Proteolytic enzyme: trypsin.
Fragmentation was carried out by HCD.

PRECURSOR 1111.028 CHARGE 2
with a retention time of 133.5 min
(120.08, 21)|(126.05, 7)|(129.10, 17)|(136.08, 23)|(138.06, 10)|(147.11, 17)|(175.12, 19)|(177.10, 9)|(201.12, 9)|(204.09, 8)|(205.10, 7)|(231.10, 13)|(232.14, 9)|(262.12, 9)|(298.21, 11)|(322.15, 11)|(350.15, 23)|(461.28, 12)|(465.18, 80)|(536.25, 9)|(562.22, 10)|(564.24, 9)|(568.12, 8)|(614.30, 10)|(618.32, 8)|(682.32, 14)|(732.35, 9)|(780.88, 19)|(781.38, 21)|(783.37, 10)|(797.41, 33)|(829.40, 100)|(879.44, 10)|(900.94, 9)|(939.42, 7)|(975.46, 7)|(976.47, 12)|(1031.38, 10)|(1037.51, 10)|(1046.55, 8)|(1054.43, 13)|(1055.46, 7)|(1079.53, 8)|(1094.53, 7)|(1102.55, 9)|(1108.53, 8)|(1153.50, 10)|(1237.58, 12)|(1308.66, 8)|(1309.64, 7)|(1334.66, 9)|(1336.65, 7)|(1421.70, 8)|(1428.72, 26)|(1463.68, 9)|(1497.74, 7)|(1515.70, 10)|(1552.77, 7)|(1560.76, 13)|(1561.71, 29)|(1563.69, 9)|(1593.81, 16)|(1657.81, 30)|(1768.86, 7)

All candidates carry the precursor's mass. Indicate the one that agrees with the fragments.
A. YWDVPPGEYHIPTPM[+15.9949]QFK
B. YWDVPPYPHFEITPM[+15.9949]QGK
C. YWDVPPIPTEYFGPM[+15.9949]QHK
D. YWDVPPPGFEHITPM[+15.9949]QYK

D

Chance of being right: 99%
Explained peaks: 120.08 imm F, 129.10 y1-18, 136.08 imm Y, 147.11 y1, 177.10 int GF-28, 205.10 int GF, 322.15 a2, 350.15 b2, 465.18 b3, 536.25 a4, 564.24 b4, 618.32 y5-64, 682.32 y5, 732.35 y12^2, 780.88 y13^2, 781.38 y13^2+i, 783.37 y6, 797.41 y14-64^2, 829.40 y14^2, 879.44 y7-17, 1309.64 y10, 1463.68 y12, 1560.76 y13, 1593.81 y14-64, 1657.81 y14